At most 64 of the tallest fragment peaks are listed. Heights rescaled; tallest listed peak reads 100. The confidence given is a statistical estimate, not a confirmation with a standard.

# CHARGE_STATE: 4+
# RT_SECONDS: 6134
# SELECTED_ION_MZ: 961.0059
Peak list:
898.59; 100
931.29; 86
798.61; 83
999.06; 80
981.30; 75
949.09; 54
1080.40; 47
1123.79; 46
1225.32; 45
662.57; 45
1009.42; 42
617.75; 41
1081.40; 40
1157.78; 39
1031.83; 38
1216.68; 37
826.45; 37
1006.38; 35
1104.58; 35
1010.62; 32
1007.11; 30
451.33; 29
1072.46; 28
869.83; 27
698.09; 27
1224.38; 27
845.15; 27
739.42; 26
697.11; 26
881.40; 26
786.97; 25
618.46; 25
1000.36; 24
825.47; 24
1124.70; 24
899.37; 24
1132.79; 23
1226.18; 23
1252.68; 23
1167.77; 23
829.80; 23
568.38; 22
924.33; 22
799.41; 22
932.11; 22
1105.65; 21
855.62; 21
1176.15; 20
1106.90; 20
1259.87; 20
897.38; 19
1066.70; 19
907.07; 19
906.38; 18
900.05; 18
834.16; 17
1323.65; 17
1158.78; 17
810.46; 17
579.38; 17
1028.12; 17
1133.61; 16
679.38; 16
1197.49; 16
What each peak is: 451.33 = y1 +K[TMTpro], 579.38 = y2 +Q, 739.42 = y3 +C[Carbamidomethyl], 826.45 = y4 +S, 897.38 = y5 +A, 697.11 = y10++, 855.62 = y13++ +FAV, 1006.38 = y16++ +SQS, 1080.40 = y17++ +F, 1123.79 = y18++ +S, 1224.38 = y20++ +NS, 1259.87 = y21++ +A, 1252.68 = b8, 1323.65 = b9 +A, 1066.70 = b17++, 1225.32 = b20++ +FAV
Candidates:
1. [TMTpro]-IQEFTETVAANSSFSQSFAVTPILAASC[Carbamidomethyl]QK[TMTpro], 99%
Formula: C158[13C]14H272N38[15N]4O54S
Explained intensity: 23%
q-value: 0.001
Organism: Homo sapiens
Neutral mass: 3839.994 Da
Cleavage: one end was not made by the enzyme
Order not fixed by the main ion series: I1-V8, N11-S12, S15-S17, F18-V20, T21-A25

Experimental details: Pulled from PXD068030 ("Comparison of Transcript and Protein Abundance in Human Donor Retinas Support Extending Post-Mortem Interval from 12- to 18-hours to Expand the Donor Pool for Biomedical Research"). Sample organism: Homo sapiens. Recorded for this sample: material: retina (macular punch inferior to fovea); mixed in multiplex: post-mortem interval 12 h and 18 h, 7 donors; fraction: high pH fraction 34% acetonitrile. The peptides result from digestion with trypsin. These are CID spectra acquired on Orbitrap Eclipse. Fragment m/z values are accurate only to about 0.5.